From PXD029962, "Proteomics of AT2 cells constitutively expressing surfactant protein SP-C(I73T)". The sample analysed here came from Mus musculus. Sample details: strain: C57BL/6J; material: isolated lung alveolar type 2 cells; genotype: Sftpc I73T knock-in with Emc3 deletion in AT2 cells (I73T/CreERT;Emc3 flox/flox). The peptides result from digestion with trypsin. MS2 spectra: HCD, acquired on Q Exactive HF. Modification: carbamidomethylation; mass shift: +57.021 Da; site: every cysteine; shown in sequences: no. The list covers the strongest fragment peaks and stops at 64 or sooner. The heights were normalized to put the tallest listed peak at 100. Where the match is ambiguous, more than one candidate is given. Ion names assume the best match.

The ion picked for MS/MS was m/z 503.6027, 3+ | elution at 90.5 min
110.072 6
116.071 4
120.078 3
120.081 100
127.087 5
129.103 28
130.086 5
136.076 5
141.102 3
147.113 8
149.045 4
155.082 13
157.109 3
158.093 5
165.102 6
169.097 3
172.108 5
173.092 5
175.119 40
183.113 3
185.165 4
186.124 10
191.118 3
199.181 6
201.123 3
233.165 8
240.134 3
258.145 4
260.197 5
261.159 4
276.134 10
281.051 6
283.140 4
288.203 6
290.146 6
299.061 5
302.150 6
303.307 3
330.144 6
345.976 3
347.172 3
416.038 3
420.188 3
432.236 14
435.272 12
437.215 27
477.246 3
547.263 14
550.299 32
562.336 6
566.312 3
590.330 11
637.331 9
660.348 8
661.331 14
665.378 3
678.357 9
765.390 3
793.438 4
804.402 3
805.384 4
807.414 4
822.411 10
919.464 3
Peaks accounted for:
| m/z | ion |
|---|---|
| 175.12 | y1 +R |
| 288.20 | y2 +L |
| 435.27 | y3 +F |
| 550.30 | y4 +D |
| 637.33 | y5 +S |
| 765.39 | y6 +Q |
| 822.41 | y7 +G |
| 919.46 | y8 +P |
| 186.12 | b2 +KG |
| 477.25 | b5 +SFG |
| 590.33 | b6 +L |
| 157.11 | y1-H2O |
| 158.09 | y1-NH3 |
| 804.40 | y7-H2O |
| 805.38 | y7-NH3 |
| 169.10 | b2-NH3 |
| 562.34 | a6 |
| 127.09 | int(PG-CO) |
| 155.08 | int(PG) |
| 233.17 | int(FL-CO) |
| 261.16 | int(FL) |
| 283.14 | int(PGQ) |
| 120.08 | imm. F |
First choice: KGSFGLPGQSDFLR (very strong)
Formula: C68H105N19O20
Precursor error: +5.3 ppm
Backbone bonds with an ion: 10 of 13
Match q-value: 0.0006
Source protein: Membrane-associated phosphatidylinositol transfer protein 2 (Pitpnm2, Q6ZPQ6)
Protein positions: 1261-1274
Taxon: Mus musculus